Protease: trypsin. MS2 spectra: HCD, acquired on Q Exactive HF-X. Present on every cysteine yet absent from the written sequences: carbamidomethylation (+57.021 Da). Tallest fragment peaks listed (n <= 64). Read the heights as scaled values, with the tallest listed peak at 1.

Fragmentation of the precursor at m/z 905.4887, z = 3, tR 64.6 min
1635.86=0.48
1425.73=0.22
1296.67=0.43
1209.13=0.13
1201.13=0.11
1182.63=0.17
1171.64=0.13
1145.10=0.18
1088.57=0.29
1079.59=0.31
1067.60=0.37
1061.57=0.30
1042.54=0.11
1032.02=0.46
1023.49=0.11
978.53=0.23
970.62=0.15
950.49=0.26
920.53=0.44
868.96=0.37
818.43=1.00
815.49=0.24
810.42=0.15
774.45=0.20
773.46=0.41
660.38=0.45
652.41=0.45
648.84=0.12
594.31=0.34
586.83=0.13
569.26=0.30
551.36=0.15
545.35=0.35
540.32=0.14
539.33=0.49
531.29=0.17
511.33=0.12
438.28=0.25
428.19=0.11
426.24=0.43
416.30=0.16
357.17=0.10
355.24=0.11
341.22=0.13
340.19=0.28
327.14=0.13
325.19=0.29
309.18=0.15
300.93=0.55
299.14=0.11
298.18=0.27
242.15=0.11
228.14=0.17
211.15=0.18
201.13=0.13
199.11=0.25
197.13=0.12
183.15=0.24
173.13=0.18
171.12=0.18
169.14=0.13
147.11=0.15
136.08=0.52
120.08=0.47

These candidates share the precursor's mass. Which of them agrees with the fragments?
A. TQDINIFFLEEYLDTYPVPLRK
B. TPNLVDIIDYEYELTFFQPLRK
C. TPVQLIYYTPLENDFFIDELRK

Pick C, TPVQLIYYTPLENDFFIDELRK. Number of matched b and y ions: 3 for A, 5 for B and 26 for C.

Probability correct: 0.99
Fragment matches:
120.08 imm. F
136.08 imm. Y
147.11 y1
169.14 internal PV-CO
171.12 a2
183.15 internal PL-CO
197.13 internal PV
199.11 b2
211.15 internal PL
228.14 internal VQ
242.15 internal QL
298.18 b3
299.14 internal YY-CO
325.19 internal PVQ
327.14 internal YY
340.19 internal PLE
341.22 internal VQL
355.24 internal QLI
416.30 y3
426.24 b4
428.19 internal YYT
438.28 internal PVQL
511.33 a5
539.33 b5
545.35 y4
551.36 internal PVQLI
569.26 internal PLEND
648.84 y10++
652.41 b6
660.38 y5
773.46 y6
815.49 b7
818.43 y13++
868.96 y14++
920.53 y7
950.49 y15++
978.53 b8
1032.02 y16++
1061.57 b9-H2O
1067.60 y8
1079.59 b9
1088.57 y17++
1145.10 y18++
1182.63 y9
1209.13 y19++
1296.67 y10
1425.73 y11
1635.86 y13